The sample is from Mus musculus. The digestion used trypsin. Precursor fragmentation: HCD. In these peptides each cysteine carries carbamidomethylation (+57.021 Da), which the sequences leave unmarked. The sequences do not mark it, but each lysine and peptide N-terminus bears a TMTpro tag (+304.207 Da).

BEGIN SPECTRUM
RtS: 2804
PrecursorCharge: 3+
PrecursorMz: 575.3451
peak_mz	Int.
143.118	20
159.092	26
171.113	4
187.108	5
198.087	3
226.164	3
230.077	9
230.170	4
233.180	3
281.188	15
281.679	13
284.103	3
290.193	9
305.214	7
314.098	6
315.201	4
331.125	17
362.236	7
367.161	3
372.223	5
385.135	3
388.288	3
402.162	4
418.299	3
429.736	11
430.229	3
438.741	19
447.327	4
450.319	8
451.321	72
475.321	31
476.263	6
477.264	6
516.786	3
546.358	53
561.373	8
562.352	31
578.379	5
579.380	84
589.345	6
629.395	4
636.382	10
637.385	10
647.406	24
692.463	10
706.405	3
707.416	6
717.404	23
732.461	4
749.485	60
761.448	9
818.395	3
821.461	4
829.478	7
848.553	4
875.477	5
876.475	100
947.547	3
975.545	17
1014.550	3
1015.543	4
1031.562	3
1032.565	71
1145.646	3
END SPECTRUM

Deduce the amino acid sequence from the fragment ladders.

At charge 3+, a precursor m/z of 575.3451 gives a neutral mass of 1723.013 Da.

y series (read from the C-terminus; start 19.018, water plus a proton):
y1 451.321: +432.303 = K(+304.21)
y2 579.380: +128.059 = Q
y3 692.463: +113.083 = L/I
y4 749.485: +57.022 = G
y5 848.553: +99.068 = V
Interval from the last y ion to the full peptide (MH+): 875.47 = an unassigned stretch

b-ion series, N-terminus onward, starting at 1.007 (a proton):
b1 362.236: +361.229 = G with the terminal +304.21
b2 475.321: +113.085 = L/I
b3 546.358: +71.037 = A
b4 647.406: +101.048 = T
b5 761.448: +114.042 = N
b6 876.475: +115.027 = D
b7 975.545: +99.070 = V
b8 1032.565: +57.020 = G
b9 1145.646: +113.081 = L/I
Subtract the last b ion from the whole peptide (MH+, less water): 560.36 = a gap that fits K(+304.21) + Q (order open)

Calculated mass 1723.013 Da; matched peptide GIATNDVGIQK. Telling L from I takes more than these masses.

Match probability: 99%
Assignments: 451.321 y1 | 226.164 y1^2+ | 579.380 y2 | 290.193 y2^2+ | 692.463 y3 | 749.485 y4 | 848.553 y5 | 362.236 b1 | 475.321 b2 | 546.358 b3 | 647.406 b4 | 761.448 b5 | 876.475 b6 | 975.545 b7 | 1032.565 b8 | 1145.646 b9 | 562.352 y2-NH3 | 281.679 y2-NH3^2+ | 732.461 y4-NH3 | 629.395 b4-H2O | 1014.550 b8-H2O | 1015.543 b8-NH3 | 447.327 a2 | 947.547 a7 | 143.118 int. GI-CO | 171.113 int. GI | 230.077 int. ND | 331.125 int. TND | 402.162 int. ATND | 305.214 intact tag